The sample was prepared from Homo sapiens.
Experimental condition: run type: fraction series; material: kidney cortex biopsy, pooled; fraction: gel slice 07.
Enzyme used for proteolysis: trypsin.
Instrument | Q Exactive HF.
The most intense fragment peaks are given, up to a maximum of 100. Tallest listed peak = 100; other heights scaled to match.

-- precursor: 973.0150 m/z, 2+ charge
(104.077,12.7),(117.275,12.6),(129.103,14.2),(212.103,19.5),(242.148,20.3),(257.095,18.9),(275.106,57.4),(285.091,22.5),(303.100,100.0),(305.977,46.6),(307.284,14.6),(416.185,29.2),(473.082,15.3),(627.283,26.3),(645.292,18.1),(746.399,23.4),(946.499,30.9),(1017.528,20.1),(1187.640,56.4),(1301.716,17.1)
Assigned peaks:
129.103,y1-H2O
242.148,int LQ
275.106,a2
285.091,b2-H2O
303.100,b2
416.185,b3
627.283,b5-H2O
645.292,b5
746.399,y6
946.499,y8
1017.528,y9
1187.640,y11
Shortlist:
#1 (ac)-EMLQTLGLASIDELIEK	0.40